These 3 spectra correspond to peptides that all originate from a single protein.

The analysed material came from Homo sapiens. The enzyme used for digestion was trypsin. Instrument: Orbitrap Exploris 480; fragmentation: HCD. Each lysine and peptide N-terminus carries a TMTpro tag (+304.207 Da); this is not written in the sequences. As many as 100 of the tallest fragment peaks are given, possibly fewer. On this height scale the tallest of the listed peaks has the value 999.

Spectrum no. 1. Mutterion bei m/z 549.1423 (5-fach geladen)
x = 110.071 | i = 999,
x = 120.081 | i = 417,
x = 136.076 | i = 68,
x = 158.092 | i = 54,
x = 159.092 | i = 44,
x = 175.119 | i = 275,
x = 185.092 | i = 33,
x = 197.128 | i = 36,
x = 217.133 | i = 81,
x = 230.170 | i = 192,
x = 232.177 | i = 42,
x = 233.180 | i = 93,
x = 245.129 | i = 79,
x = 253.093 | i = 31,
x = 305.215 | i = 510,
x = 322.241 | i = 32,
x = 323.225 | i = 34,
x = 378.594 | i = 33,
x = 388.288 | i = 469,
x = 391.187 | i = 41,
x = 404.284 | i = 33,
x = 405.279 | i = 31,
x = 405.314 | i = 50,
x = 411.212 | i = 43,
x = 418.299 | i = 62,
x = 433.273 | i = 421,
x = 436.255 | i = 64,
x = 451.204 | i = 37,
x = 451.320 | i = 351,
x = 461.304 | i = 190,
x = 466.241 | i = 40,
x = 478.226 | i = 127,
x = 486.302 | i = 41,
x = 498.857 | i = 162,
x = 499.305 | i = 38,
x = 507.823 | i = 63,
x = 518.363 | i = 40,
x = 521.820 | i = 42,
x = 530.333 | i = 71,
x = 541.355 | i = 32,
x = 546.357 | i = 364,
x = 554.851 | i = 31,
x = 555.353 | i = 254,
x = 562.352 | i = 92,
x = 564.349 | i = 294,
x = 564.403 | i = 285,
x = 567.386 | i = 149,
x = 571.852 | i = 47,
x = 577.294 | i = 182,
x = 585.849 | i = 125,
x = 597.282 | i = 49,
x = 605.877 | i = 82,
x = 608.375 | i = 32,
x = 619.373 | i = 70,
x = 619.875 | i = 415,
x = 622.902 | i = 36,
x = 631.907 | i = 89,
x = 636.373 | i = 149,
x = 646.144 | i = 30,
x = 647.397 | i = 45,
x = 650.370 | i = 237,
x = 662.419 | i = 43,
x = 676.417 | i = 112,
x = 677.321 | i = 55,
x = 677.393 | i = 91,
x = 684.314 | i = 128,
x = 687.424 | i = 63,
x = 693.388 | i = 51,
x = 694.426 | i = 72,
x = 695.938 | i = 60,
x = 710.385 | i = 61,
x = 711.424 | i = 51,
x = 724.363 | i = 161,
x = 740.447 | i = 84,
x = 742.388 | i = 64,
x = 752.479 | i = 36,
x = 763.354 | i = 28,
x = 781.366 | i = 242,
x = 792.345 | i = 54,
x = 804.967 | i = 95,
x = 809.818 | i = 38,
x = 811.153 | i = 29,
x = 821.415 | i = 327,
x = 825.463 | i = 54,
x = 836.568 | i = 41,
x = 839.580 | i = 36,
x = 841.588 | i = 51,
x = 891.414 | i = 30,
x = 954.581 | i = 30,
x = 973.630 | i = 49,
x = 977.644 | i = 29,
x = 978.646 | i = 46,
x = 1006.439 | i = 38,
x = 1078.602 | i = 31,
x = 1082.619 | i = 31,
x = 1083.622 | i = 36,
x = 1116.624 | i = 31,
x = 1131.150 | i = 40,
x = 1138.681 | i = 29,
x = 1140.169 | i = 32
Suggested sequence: QIMKEIQEHKIK
Est. probability: 0.99
Interpreted peaks: Imm-H 110.071 | tag ion 305.215 | y_4³⁺ 378.594 | a_1 405.279 | b_1 433.273 | y_1 451.320 | y_3²⁺ 498.857 | a_2 518.363 | b_2 546.357 | b_4²⁺ 555.353 | y_2 564.403 | y_4²⁺ 567.386 | b_5²⁺ 619.875 | y_5-H2O²⁺ 622.902 | y_5²⁺ 631.907 | b_6²⁺ 676.417 | b_3 677.393 | y_6-NH3²⁺ 687.424 | internal MKE 693.388 | y_6²⁺ 695.938 | b_7²⁺ 740.447 | y_7²⁺ 752.479 | b_8²⁺ 804.967

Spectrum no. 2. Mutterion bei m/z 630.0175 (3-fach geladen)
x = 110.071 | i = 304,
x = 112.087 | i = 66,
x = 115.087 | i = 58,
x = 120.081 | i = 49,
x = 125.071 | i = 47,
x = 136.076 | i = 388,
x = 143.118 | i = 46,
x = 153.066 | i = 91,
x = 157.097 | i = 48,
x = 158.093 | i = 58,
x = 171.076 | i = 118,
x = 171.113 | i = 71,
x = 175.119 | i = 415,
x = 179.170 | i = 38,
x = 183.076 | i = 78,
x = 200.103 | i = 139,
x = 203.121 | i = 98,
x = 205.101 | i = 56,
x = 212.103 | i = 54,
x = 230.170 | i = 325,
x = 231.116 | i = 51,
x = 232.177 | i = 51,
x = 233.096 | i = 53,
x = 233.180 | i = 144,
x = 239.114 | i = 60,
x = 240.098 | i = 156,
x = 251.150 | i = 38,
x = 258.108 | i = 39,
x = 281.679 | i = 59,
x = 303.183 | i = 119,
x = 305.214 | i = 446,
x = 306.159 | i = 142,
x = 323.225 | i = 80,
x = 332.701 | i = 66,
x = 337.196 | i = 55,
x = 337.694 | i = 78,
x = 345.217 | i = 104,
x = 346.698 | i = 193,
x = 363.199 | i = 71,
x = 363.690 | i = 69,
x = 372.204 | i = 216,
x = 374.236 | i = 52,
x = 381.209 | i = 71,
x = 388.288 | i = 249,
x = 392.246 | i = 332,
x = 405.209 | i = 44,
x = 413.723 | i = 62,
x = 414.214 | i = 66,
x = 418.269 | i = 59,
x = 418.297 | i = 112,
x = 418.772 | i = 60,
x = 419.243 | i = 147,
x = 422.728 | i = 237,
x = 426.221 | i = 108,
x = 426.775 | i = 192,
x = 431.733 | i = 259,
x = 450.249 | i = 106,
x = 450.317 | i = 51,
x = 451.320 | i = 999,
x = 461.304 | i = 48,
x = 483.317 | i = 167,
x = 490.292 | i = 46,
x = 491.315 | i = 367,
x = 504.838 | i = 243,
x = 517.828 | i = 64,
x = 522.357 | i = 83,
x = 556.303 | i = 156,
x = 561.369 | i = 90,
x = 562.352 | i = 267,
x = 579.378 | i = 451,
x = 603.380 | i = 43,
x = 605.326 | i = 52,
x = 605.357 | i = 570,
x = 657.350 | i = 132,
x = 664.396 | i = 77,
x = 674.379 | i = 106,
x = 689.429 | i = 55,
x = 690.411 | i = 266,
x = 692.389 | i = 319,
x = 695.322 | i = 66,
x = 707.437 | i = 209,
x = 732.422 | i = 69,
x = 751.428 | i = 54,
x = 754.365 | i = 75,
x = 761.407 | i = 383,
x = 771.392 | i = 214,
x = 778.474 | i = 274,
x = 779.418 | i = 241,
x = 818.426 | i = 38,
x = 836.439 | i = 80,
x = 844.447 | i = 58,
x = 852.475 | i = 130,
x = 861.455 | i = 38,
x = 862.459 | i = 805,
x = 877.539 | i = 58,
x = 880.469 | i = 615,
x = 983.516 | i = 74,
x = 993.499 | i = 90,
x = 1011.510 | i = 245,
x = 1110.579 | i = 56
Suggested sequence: SVNSSTMVAQQK
Est. probability: 0.99
Interpreted peaks: internal VA-CO 143.118 | internal VA 171.113 | internal AQ 200.103 | internal MV-CO 203.121 | internal TM-CO 205.101 | internal MV 231.116 | internal TM 233.096 | y_2-NH3²⁺ 281.679 | tag ion 305.214 | b_1 392.246 | y_1 451.320 | b_2 491.315 | y_2-H2O 561.369 | y_2-NH3 562.352 | y_2 579.378 | b_3 605.357 | a_4 664.396 | b_4-H2O 674.379 | y_3-H2O 689.429 | y_3-NH3 690.411 | b_4 692.389 | y_3 707.437 | a_5 751.428 | b_5-H2O 761.407 | y_4 778.474 | b_5 779.418 | a_6 852.475 | b_6-H2O 862.459 | y_5 877.539 | b_6 880.469 | a_7 983.516 | b_7-H2O 993.499 | b_7 1011.510 | b_8 1110.579

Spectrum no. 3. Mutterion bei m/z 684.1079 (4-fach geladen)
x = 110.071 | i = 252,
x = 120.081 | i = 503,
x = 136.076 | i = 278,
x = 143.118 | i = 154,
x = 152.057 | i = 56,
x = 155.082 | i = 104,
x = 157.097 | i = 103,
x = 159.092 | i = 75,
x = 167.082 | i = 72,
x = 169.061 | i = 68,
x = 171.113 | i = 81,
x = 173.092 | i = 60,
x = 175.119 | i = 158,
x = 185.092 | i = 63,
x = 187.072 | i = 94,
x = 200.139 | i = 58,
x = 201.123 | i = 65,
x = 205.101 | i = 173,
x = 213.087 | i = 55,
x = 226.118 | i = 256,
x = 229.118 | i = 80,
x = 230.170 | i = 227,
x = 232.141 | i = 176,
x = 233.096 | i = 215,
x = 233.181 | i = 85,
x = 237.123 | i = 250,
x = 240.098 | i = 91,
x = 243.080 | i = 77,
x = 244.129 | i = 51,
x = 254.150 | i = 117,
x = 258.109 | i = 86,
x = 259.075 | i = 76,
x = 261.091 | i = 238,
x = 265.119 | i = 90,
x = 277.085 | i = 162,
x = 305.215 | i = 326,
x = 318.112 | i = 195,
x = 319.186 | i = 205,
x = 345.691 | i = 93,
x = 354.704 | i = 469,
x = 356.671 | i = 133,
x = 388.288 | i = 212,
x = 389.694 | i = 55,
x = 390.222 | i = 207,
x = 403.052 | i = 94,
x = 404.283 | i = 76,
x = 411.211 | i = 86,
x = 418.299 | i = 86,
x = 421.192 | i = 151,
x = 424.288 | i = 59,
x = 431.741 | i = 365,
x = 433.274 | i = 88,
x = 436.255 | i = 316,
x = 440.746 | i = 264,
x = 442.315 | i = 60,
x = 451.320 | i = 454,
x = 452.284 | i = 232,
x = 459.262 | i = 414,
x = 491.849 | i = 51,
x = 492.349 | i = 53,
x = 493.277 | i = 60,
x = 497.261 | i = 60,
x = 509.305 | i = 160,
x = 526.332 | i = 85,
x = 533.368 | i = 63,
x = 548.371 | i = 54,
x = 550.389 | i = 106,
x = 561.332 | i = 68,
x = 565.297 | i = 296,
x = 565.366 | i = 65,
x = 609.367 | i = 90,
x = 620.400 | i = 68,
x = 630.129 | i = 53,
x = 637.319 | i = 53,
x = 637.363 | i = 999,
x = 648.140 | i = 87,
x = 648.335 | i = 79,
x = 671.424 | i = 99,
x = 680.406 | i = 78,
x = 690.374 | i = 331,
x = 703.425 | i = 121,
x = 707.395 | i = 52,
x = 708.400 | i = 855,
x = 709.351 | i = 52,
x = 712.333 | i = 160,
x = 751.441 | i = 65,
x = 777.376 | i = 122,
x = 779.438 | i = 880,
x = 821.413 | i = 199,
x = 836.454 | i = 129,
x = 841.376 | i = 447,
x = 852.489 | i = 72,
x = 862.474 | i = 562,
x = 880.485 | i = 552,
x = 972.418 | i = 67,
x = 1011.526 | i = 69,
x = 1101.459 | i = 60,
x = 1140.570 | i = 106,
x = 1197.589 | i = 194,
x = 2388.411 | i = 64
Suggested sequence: MEM[Oxidation]EMEQVFEM[Oxidation]KVK
Est. probability: 0.99
Interpreted peaks: Imm-F 120.081 | tag ion 305.215 | b_1 436.255 | y_1 451.320 | y_3²⁺ 491.849 | y_3²⁺ isotope 492.349 | y_4-CH4SO²⁺ 533.368 | y_2 550.389 | b_2 565.297 | y_4²⁺ 565.366 | b_3-CH4SO 648.335 | y_6-CH4SO²⁺ 671.424 | y_6²⁺ 703.425 | b_3 712.333 | b_4-CH4SO 777.376 | b_4 841.376 | b_5 972.418 | b_6 1101.459

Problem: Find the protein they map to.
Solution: Septin-7 (SEPTIN7, Q16181).

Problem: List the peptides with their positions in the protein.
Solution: SVNSSTMVAQQK (14-25), QIMKEIQEHKIK (210-221), MEMEMEQVFEMKVK (353-366).

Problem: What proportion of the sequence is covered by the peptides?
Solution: In residues: 38 of 437, or 9%.